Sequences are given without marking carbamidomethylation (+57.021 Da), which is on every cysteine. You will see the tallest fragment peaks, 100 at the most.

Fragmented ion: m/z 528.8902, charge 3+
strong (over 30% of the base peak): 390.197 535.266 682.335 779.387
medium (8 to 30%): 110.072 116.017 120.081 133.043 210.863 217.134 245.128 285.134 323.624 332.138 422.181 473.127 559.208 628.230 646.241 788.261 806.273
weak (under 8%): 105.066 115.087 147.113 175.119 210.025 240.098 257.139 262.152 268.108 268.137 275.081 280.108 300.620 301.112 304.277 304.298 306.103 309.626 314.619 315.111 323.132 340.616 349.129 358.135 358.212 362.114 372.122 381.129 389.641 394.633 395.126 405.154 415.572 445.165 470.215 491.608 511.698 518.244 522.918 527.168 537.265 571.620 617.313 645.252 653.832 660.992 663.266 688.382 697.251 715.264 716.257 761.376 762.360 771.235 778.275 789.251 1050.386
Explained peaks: y1 = 175.119, y2 = 262.152, y3 = 422.181, y4 = 535.266, y4++ = 268.137, y5 = 682.335, y6 = 779.387, y6++ = 390.197, y7++ = 470.215, b2 = 285.134, b3 = 445.165, b4 = 559.208, b4++ = 280.108, b5 = 646.241, b5++ = 323.624, b6 = 806.273, b8 = 1050.386, y3-NH3 = 405.154, y4-NH3 = 518.244, y6-H2O = 761.376, y6-NH3 = 762.360, b5-H2O = 628.230, b5-H2O++ = 314.619, b5-NH3++ = 315.111, b6-H2O = 788.261, b6-NH3 = 789.251, b6-H2O++ = 394.633, b6-NH3++ = 395.126, a2 = 257.139, a6 = 778.275, int(PF-CO) = 217.134, int(PF) = 245.128, int(CN) = 275.081, int(PFL) = 358.212, int(CNS) = 362.114, H immonium = 110.072, F immonium = 120.081, C(cam) immonium = 133.043
Proposed peptide: FHCNSCPFLCSR (prob. 99%)
Error: +3.5 ppm
Explained intensity: 79%
Cleavages seen: 10 of 11
Protein: Zinc finger protein 142 (ZNF142, P52746)
Organism: Homo sapiens
Observed mass: 1583.649 Da
Order not fixed by the main ion series: F1-H2

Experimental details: The sample originates from Homo sapiens. Proteins were subjected to digestion with trypsin. The fragmentation method was HCD.